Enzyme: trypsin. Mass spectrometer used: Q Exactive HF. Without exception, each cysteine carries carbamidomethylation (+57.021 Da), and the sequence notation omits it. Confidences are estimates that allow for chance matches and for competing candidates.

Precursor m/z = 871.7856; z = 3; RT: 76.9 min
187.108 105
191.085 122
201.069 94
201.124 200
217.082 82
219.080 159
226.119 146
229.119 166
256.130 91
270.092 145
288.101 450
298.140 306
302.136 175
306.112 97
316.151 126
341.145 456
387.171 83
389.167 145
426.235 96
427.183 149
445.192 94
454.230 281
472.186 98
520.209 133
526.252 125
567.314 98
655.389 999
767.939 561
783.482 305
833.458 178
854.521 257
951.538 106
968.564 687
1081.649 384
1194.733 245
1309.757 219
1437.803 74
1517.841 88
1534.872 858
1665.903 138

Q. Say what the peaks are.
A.
y7: 655.389
y8: 783.482
y9: 854.521
y10: 968.564
y11: 1081.649
y12: 1194.733
y13: 1309.757
y15: 1534.872
y15++: 767.939
y16: 1665.903
y16++: 833.458
b2: 219.080
b3: 306.112
b5: 520.209
y10-NH3: 951.538
y15-NH3: 1517.841
b2-H2O: 201.069
b3-H2O: 288.101
b4-H2O: 387.171
a2: 191.085
int(SV): 187.108
int(TV): 201.124
int(DT): 217.082
int(PQ): 226.119
int(DI): 229.119
int(DTV-H2O): 298.140
int(SVD): 302.136
int(DTV): 316.151
int(PQD): 341.145
int(SSVD): 389.167
int(DIDT): 445.192
int(PQDL): 454.230
int(MPQD): 472.186
int(PQDLI): 567.314

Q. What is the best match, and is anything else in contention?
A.
* MSSVDIDTVMPQDLINAKPAAAAVR [very strong, 99%]

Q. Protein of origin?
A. DNA-directed RNA polymerase subunit beta (rpoB, A0A1I7NCW8, Hyphomicrobium facile), residues 488 to 512 (shared; other genes: 1).

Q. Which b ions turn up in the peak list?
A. b2, b3 and b5.